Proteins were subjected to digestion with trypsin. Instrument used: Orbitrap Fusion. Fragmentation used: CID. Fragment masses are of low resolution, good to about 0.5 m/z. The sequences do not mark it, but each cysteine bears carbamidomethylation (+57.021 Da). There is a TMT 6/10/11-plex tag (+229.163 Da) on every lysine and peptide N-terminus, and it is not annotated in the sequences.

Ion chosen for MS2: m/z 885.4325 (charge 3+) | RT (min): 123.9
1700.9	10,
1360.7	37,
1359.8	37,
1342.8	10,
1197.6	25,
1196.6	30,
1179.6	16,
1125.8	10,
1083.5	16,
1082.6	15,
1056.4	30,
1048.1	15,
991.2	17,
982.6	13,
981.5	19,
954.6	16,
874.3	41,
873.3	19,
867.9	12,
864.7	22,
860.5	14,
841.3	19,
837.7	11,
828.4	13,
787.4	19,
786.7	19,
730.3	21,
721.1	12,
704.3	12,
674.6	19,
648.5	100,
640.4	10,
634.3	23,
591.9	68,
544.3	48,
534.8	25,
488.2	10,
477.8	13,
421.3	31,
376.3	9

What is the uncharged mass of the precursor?
2653.276 Da, i.e. (m/z − 1.00728) × 3.

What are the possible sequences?
QADCHINNLYNTCFWTLVR (secure, 99%)

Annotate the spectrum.
y4 = 488.2; y5 = 674.6; y7 = 981.5; y8 = 1082.6; y9 = 1196.6; y10 = 1359.8; y13 = 1700.9; y16++ = 1056.4; b3 = 544.3; b4 = 704.3; b5 = 841.3; b5++ = 421.3; b6 = 954.6; b6++ = 477.8; b7++ = 534.8; b8++ = 591.9; b9++ = 648.5; b10++ = 730.3; b11++ = 786.7; b12++ = 837.7; b14++ = 991.2; y9-NH3 = 1179.6; b10-H2O++ = 721.1; b12-H2O++ = 828.4; b16-H2O++ = 1125.8; y7 13C = 982.6; y9 13C = 1197.6; y10 13C = 1360.7

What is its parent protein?
tRNA(His) guanylyltransferase (PAPYR_9458, A0ABQ8UFG1), residues 157 to 175.

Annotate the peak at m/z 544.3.
You are looking at b3 at m/z 544.3, which corresponds to the first 3 residues (QAD), charge 1+.